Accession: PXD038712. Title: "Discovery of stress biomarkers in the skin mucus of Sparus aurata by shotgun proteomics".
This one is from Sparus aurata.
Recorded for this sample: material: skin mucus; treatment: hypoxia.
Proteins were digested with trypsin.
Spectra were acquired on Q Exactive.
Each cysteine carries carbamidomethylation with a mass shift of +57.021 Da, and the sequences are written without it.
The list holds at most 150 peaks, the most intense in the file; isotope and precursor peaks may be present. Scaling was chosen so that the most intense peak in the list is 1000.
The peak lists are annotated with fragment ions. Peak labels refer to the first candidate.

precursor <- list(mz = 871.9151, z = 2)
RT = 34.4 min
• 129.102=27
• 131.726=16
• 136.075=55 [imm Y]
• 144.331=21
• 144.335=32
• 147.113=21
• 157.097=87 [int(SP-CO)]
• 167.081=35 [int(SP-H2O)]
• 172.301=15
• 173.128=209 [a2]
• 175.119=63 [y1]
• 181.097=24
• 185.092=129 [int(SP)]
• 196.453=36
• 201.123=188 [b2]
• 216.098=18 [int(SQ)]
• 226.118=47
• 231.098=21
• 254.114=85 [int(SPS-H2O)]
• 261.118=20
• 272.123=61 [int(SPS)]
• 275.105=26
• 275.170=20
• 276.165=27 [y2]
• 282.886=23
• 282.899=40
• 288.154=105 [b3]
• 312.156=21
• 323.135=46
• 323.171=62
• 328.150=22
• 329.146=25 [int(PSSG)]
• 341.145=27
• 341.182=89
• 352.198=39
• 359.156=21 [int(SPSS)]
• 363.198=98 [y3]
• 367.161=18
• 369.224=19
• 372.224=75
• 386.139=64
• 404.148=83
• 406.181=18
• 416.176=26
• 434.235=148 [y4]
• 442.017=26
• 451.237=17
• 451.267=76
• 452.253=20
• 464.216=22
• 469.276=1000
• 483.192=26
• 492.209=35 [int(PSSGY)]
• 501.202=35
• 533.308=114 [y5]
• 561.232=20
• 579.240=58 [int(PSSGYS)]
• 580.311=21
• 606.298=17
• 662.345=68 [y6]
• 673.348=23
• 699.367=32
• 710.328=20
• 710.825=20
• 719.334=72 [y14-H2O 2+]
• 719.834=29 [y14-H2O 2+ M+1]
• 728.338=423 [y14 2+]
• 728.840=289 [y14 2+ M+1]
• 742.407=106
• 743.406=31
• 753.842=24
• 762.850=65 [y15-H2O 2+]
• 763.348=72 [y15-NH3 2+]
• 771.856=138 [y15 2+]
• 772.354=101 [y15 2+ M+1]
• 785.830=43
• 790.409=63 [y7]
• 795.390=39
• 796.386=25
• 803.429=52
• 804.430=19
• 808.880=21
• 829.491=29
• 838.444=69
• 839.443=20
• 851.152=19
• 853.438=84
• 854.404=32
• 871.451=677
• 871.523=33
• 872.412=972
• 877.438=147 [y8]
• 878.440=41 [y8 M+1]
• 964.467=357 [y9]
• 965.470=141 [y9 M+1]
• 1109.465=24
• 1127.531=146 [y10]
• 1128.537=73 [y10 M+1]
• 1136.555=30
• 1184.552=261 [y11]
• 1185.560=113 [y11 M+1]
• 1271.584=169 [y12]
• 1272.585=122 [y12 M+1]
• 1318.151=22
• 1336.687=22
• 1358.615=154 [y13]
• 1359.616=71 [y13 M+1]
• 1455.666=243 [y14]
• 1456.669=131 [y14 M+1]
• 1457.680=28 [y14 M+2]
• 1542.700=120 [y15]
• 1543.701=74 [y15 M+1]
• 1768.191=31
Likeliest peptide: TVSPSSGYSSQEVASTR 0.99
PTMs: none | Theoretical neutral mass: 1741.8119 Da | Precursor mass error: +2.2 ppm | Bonds covered: 15 of 16 | Protein match: Proteoglycan 4-like (LOC115566136, A0A671XEP0) | Protein positions: 646-662 | Taxon: Sparus aurata | Order not fixed by the main ion series: T1-V2